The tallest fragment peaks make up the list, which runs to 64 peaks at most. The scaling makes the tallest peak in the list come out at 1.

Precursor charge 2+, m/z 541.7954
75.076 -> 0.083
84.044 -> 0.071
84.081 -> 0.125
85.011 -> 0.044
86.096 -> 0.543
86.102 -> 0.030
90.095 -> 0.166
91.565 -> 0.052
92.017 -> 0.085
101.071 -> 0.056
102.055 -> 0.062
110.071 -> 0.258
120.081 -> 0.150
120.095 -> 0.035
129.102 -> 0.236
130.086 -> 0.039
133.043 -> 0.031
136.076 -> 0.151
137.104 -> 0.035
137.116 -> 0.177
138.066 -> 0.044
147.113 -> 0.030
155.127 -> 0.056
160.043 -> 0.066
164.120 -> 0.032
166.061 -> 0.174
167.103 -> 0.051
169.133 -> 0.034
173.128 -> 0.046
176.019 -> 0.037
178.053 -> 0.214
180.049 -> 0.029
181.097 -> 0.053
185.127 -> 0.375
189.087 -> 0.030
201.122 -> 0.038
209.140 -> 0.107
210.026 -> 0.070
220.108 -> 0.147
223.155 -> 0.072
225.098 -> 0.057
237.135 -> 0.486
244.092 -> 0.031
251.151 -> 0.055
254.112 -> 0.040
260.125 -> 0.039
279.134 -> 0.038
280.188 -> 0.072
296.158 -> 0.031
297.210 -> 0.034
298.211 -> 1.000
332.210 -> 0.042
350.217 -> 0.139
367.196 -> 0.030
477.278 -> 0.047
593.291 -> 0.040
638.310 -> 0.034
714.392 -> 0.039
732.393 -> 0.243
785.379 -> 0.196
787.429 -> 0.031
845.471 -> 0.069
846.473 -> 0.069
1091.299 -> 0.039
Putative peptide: ER[Label:13C(6)15N(4)]FAGVDIR[Label:13C(6)15N(4)] - fairly confident
Modifications: a heavy SILAC label on R2 and a heavy SILAC label on R9
Explained intensity: 36%
Bond coverage: 4 of 8
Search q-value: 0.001
Protein: Small ribosomal subunit protein uS9 (RPS16, P62249)
Residues: 61-69
Species: Homo sapiens
Precursor neutral mass: 1081.576 Da
Assignments:
mz,ion
84.04,imm E-H2O
86.10,imm L/I
102.06,a1
120.08,imm F
185.13,y1
279.13,b2-NH3
296.16,b2
298.21,y2
477.28,y8^2
785.38,b7
787.43,y7

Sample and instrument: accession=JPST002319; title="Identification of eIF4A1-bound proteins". The material is from Homo sapiens. Sample details: strain: HEK293; material: cells; extract: streptavidin pulldown; silac mix: light naive cells vs heavy SBP-tagged eIF4A1-expressing cells. The digestion used trypsin. Data acquired on Q Exactive.